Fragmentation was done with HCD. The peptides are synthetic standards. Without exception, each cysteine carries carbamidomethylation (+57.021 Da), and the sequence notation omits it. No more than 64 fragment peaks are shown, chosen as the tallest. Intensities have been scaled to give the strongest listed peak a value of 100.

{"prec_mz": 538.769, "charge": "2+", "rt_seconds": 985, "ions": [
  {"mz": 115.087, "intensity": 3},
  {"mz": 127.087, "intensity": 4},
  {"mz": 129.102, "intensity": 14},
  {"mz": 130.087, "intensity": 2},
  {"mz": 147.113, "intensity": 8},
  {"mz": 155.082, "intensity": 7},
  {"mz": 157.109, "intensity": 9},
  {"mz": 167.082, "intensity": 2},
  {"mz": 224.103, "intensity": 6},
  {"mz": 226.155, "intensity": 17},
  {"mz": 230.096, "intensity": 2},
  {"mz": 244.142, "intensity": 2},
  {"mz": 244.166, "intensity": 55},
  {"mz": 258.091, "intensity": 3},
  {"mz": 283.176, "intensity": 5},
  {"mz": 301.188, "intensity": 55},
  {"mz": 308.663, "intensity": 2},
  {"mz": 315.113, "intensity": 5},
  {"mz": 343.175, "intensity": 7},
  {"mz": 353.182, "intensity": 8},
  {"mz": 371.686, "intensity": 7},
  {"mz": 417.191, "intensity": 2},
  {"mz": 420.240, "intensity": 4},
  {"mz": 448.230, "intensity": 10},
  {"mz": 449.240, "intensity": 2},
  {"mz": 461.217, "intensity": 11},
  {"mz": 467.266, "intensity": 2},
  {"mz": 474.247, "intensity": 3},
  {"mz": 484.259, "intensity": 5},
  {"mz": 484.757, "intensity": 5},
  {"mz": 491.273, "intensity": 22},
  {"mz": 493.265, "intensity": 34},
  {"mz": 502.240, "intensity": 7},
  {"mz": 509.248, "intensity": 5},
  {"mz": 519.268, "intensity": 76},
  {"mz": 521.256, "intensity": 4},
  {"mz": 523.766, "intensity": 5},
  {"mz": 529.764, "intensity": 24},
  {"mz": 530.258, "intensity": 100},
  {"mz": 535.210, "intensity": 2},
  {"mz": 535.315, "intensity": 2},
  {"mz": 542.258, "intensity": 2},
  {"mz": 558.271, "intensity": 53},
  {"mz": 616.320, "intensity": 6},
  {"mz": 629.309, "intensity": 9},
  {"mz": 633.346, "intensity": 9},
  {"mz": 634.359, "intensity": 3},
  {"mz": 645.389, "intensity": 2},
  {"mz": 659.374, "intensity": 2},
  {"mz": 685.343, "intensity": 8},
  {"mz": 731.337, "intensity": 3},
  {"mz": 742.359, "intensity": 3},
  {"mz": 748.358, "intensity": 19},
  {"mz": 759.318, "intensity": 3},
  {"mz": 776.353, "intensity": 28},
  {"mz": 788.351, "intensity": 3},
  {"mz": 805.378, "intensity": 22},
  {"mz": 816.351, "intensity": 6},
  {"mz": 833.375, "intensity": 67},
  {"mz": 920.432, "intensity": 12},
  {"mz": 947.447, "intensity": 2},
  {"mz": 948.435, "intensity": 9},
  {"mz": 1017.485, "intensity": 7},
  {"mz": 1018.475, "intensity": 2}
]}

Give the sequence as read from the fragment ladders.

Precursor: m/z 538.769; charge: 2+; neutral mass: 1075.523 Da.

The y series is read from the C-terminus and starts from water plus a proton (19.018):
y1 147.113: +128.095 = K
y2 244.166: +97.053 = P
y3 301.188: +57.022 = G
y4 461.217: +160.029 = C(+57.02)
y5 558.271: +97.054 = P
y6 629.309: +71.038 = A
y? 920.432: +291.123 = a gap that fits Q + Y (order open)
Last y ion to MH+: 156.10 = R

From the N-terminus, the b series, with one proton (1.007) as its origin:
b2 244.142: +243.135 = a gap that fits D + K, or R + S (order open)
b4 448.230: +204.088 = a gap that fits F + G (order open)
b5 519.268: +71.038 = A
b6 616.320: +97.052 = P
b7 776.353: +160.033 = C(+57.02)
b8 833.375: +57.022 = G
The gap from the last b ion to the whole peptide (MH+, less water) is 225.15, which corresponds to a gap that fits K + P (order open)

From b 244.142, y 920.432 and the neutral mass: 87.04 = S

The steps fix RS(204.088 Da)APCGPK, where a mass stands for residues that they leave open.

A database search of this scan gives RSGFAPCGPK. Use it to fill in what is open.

GF accounts for the 204.088 gap (calc. 204.090).
Calculated mass 1075.523 Da; observed 1075.523 Da.

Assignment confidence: 99%
Identified fragments: 530.258 [prec-17^2+]; 519.268 [b5]; 833.375 [b8]; 244.166 [y2]; 301.188 [y3]; 558.271 [y5]; 776.353 [b7]; 529.764 [prec-18^2+]; 491.273 [a5]; 805.378 [a8]; 748.358 [a7]; 226.155 [y2-18]; 129.102 [y1-18]; 920.432 [y9]; 461.217 [y4]; 448.230 [b4]; 629.309 [y6]; 147.113 [y1]; 155.082 [int GP]; 502.240 [b5-17]; 616.320 [b6]; 816.351 [b8-17]; 283.176 [y3-18]; 315.113 [int PCG]; 127.087 [int GP-28]; 759.318 [b7-17]; 258.091 [int PC]; 308.663 [b6^2+]; 417.191 [b8^2+]; 244.142 [b2]; 130.087 [y1-17]; 230.096 [int PC-28]